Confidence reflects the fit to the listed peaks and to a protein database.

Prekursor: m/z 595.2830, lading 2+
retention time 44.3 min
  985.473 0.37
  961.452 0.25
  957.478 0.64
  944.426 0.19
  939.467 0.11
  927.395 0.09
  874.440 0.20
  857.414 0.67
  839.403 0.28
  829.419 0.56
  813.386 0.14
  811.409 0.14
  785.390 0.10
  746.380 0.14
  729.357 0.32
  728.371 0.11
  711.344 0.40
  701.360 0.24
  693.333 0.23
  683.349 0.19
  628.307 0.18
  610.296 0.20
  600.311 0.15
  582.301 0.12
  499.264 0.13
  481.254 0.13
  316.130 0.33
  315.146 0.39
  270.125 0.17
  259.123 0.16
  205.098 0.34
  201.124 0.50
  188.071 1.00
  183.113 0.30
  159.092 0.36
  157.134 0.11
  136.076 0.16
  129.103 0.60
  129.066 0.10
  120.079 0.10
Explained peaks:
205.098  y1 +W
961.452  y7
499.264  b4
628.307  b5 +E
729.357  b6 +T
857.414  b7 +Q
985.473  b8 +Q
315.146  y2-H2O
316.130  y2-NH3
944.426  y7-NH3
481.254  b4-H2O
610.296  b5-H2O
711.344  b6-H2O
839.403  b7-H2O
201.124  a2
600.311  a5
701.360  a6
829.419  a7
957.478  a8
159.092  imm(W)
Peptide candidates:
1. EVNRETQQW: 99%
Modifications: none | Mass error: -0.8 ppm | Bonds covered: 6 of 8 | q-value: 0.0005 | Protein match: Semaphorin-4B (SEMA4B, Q9NPR2) | Residues: 376-384 | Measured neutral mass: 1188.551 Da | Order not fixed by the main ion series: E1-V2, N3-R4

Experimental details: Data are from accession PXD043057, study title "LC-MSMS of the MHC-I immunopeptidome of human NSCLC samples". organism=Homo sapiens. Recorded for this sample: material: lung tumor tissue; clinical group: non-small cell lung carcinoma; extract: MHC class I immunoprecipitation (W6/32), eluted peptides. These peptides were analyzed without prior protease digestion. Instrument for these spectra: orbitrap.